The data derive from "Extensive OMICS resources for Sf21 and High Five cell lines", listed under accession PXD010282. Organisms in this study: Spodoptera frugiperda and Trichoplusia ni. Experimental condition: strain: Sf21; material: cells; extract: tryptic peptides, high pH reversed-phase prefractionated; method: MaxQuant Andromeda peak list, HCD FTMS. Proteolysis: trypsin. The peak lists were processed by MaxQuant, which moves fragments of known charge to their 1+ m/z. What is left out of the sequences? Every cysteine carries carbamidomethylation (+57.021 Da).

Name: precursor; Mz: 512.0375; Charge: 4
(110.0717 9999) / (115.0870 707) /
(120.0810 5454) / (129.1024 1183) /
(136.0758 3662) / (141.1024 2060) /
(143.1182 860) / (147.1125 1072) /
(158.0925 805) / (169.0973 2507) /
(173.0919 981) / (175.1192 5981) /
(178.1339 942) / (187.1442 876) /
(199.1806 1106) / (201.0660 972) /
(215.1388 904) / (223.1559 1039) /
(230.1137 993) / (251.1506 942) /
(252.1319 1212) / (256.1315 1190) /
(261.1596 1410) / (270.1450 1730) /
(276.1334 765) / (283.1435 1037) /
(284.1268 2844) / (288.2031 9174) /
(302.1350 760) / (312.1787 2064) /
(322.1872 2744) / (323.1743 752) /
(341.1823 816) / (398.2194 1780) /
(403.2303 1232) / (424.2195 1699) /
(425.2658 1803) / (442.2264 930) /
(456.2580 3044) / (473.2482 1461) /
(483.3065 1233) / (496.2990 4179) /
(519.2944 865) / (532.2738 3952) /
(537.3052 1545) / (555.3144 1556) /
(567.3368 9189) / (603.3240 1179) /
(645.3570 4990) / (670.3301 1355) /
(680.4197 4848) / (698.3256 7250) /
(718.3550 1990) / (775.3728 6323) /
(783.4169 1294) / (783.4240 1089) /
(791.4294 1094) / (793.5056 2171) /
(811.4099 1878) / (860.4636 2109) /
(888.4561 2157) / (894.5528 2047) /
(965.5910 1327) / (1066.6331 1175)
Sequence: ALHFDGGLPATATLLAAIHR (confidence 0.99)
Chemical formula: C93H149N27O25
Theoretical neutral mass: 2044.1218 Da
Error: -0.4 ppm
Share of listed intensity explained: 55%
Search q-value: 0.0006
Measured neutral mass: 2044.121 Da
Marked peaks: 110.0717 immonium H, 567.3368 y5, 698.3256 b7, 175.1192 y1, 120.0810 immonium F, 680.4197 y6, 496.2990 y4, 322.1872 b3, 169.0973 internal-PA, 793.5056 y7, 312.1787 y2, 141.1024 internal-PA-CO, 894.5528 y8, 811.4099 b8, 425.2658 y3, 398.2194 internal-LHF, 270.1450 internal-PAT, 555.3144 internal-PATATL, 670.3301 a7, 965.5910 y9, 783.4169 a8, 1066.6331 y10, 223.1559 internal-LH-CO, 173.0919 internal-AT, 251.1506 internal-LH, 442.2264 internal-PATAT, 215.1388 internal-TL, 187.1442 internal-TL-CO, 341.1823 internal-PATA, 158.0925 y1-NH3